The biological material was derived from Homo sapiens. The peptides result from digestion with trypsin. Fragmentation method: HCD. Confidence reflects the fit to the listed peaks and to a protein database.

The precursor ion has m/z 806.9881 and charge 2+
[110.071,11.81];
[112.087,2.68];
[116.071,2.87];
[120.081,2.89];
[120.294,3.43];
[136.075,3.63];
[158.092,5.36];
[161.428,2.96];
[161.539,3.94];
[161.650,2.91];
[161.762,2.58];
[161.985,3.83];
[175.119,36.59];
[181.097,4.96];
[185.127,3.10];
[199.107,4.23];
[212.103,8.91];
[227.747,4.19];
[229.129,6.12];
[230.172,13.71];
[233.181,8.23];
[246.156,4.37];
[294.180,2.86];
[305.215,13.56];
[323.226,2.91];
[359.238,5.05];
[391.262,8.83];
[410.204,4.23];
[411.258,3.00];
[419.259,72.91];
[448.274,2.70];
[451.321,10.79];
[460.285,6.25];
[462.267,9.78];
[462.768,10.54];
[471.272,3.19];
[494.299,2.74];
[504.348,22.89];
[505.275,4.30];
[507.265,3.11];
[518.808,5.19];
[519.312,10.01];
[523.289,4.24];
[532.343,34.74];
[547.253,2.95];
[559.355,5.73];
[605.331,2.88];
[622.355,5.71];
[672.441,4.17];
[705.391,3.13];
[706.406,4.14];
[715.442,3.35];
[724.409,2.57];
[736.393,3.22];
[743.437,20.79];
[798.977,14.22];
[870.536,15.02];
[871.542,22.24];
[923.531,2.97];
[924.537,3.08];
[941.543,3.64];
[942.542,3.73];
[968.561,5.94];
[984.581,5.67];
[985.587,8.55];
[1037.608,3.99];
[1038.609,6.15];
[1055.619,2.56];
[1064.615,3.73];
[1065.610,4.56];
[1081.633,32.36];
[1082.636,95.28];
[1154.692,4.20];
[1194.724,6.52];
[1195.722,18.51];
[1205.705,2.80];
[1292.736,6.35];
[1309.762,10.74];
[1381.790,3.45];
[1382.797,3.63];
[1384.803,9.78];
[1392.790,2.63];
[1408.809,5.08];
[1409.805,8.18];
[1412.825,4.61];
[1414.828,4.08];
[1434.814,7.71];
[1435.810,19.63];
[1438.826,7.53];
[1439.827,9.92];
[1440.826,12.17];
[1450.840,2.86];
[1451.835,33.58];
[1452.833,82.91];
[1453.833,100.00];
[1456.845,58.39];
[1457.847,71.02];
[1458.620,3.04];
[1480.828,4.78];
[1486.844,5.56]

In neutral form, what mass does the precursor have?
Multiplying (m/z − 1.00728) by 2 gives a neutral mass of 1611.962 Da.

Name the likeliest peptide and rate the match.
[+304.2071]-NLPNPTLVTIAR
Estimated confidence: 0.99

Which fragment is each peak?
175.12: y1
246.16: y2
359.24: y3
460.29: y4
559.36: y5
672.44: y6
870.54: y8
984.58: y9
1081.63: y10
1194.72: y11
419.26: b1
532.34: b2
743.44: b4
941.54: b6
158.09: y1-NH3
229.13: y2-NH3
1064.62: y10-NH3
923.53: b6-H2O
1037.61: b7-NH3
391.26: a1
504.35: a2
715.44: a4
410.20: internal PNPT
411.26: internal PTLV
523.29: internal PNPTL
622.36: internal PNPTLV
112.09: imm R-NH3
305.22: intact tag
924.54: b6-H2O isotope
942.54: b6 isotope
1065.61: y10-NH3 isotope

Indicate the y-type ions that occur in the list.
y1, y2, y3, y4, y5, y6, y8, y9, y10 and y11.

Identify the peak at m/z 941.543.
Identity of m/z 941.543: b6 - the first 6 residues (NLPNPT), charge 1+.

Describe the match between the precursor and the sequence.
From the calculated m/z, 806.9889, an error of -1.0 ppm follows.